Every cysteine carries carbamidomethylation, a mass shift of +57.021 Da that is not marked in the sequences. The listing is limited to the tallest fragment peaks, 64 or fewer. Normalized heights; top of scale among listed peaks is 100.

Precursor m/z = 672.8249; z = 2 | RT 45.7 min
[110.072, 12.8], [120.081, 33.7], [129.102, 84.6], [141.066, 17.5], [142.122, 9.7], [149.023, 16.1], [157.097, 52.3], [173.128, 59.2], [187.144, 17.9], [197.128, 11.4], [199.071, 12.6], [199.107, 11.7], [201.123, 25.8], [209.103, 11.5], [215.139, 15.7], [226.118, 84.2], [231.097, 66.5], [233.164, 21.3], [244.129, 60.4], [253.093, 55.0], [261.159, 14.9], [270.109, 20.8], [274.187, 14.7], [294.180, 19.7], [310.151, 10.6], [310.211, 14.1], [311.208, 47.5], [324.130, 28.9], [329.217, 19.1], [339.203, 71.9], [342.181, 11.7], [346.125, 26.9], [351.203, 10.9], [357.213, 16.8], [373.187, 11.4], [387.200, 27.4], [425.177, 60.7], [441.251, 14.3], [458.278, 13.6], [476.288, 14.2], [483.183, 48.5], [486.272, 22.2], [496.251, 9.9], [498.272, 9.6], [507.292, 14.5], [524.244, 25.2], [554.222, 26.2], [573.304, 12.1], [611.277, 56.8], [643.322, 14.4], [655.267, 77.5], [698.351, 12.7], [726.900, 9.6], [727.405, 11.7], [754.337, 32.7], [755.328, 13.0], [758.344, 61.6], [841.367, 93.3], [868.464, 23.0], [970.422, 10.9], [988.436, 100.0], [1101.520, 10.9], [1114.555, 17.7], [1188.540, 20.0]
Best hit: GVSIFSVTAHDPD
Confidence: high, 99%
PTMs: none; Formula: C59H89N15O21; Monoisotopic mass: 1343.6357 Da; Intensity explained: 67%; Protein: Protocadherin gamma-A5 (PCDHGA5, Q9Y5G8); Precursor neutral mass: 1343.635 Da; Order not fixed by the main ion series: G1-V2, P12-D13
Marked peaks:
y2: 231.097
y3: 346.125
y4: 483.183
y5: 554.222
y6: 655.267
y7: 754.337
y8: 841.367
y9: 988.436
y10: 1101.520
b2: 157.097
b3: 244.129
b4: 357.213
b11: 1114.555
y9-H2O: 970.422
b3-H2O: 226.118
b4-H2O: 339.203
b5-H2O: 486.272
b6-H2O: 573.304
a2: 129.102
a4: 329.217
internal-SI-CO: 173.128
internal-SI: 201.123
internal-AH: 209.103
internal-IF-CO: 233.164
internal-HD: 253.093
internal-IF: 261.159
internal-TAH: 310.151
internal-AHD: 324.130
internal-TAHD: 425.177
imm H: 110.072
imm F: 120.081

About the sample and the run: In terms of species, the sample is from Homo sapiens. Ion dissociation was performed by HCD.